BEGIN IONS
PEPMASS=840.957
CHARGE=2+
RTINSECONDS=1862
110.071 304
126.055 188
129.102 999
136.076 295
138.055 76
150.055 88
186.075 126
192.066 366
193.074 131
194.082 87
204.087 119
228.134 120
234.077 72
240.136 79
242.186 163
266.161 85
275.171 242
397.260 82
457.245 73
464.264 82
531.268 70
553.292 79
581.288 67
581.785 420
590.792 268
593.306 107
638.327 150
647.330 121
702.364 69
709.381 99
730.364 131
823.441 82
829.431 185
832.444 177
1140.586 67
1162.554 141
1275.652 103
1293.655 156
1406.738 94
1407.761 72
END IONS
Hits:
* LNVHEHVSYTLLKE-(amid), probability 99%
Mods: amidation on the C-terminus | Formula: C76H121N21O22 | Explained intensity: 53% | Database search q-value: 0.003 | Source protein: Succinate--CoA ligase [ADP-forming] subunit beta, mitochondrial (LOC103507361, A0A1S3CXT8) | Location: 35-48 | Organism: Diaphorina citri | Order not shown by the fragments: L1-N2, V3-H4, S8-T10, K13-E14
Fragment annotation:
* 275.171 = y2
* 228.134 = b2
* 464.264 = b4
* 593.306 = b5
* 730.364 = b6
* 829.431 = b7
* 590.792 = b10++
* 1293.655 = b11
* 647.330 = b11++
* 1406.738 = b12
* 531.268 = b9-H2O++
* 1162.554 = b10-H2O
* 581.785 = b10-H2O++
* 1275.652 = b11-H2O
* 638.327 = b11-H2O++
* 702.364 = a6
* 832.444 = prec-NH3++
* 242.186 = int(LK)
* 110.071 = immonium H
* 136.076 = immonium Y

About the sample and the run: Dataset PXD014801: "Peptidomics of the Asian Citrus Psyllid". This sample is of Diaphorina citri origin. These peptides were analyzed without prior protease digestion. The mass spectrometer used for acquisition was Orbitrap Fusion Lumos.